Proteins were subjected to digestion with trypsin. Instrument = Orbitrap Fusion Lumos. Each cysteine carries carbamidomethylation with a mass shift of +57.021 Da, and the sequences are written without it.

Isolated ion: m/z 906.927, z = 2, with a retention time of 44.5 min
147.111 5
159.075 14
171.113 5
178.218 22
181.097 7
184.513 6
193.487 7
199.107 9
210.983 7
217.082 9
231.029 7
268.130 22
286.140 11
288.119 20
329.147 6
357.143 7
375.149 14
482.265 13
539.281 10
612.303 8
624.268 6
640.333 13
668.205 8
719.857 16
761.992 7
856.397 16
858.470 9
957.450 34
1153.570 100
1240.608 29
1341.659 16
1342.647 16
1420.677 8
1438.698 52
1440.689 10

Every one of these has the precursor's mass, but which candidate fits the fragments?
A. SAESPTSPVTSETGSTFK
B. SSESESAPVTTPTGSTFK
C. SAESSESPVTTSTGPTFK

A = SAESPTSPVTSETGSTFK.

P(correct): 99%
Fragment matches: [(1153.57, "y11"), (1438.70, "y14"), (957.45, "b10"), (1240.61, "y12"), (268.13, "internal-SPT-H2O"), (288.12, "b3"), (1341.66, "y13"), (856.40, "b9"), (719.86, "y14²⁺"), (375.15, "b4"), (159.08, "b2"), (482.27, "y4"), (640.33, "y6"), (286.14, "internal-SPT"), (539.28, "y5"), (199.11, "internal-PT"), (217.08, "internal-ES"), (1420.68, "y14-H2O"), (612.30, "y12-NH3²⁺"), (357.14, "b4-H2O"), (181.10, "internal-PT-H2O"), (147.11, "y1"), (171.11, "internal-PT-CO")]